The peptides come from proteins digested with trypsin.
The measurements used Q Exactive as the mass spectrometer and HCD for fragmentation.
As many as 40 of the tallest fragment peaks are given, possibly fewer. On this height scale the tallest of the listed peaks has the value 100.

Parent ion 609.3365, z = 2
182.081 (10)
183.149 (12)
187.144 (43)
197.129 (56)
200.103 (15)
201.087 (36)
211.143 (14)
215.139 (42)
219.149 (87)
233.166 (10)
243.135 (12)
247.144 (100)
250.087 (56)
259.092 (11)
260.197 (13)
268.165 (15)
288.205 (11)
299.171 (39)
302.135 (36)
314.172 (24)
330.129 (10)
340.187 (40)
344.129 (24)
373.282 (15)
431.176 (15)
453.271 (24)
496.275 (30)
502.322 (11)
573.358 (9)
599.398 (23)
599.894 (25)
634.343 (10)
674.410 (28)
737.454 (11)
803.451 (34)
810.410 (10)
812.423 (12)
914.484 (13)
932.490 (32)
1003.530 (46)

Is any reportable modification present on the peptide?
No, none to report.

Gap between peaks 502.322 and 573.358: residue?
Subtraction gives 71.036, which matches the residue mass of alanine (A) (71.037).

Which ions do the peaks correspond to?
y2 260.197
y3 373.282
y4 502.322
y5 573.358
y6 674.410
y7 803.451
y8 932.490
y9 1003.530
b2 215.139
y8-18 914.484
b2-18 197.129
b3-18 268.165
a2 187.144
int. TAE 302.135
int. AEL 314.172
int. AEE 330.129
int. TAEE 431.176

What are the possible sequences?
{"ITAEETAELLK": "99%"}

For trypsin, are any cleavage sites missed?
No site was missed.

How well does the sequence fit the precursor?
The expected m/z is 609.3348, making the error +2.8 ppm.

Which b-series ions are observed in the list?
b2.

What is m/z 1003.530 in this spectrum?
The peak at m/z 1003.530 comes from y9, that is, the last 9 residues (AEETAELLK), charge 1+.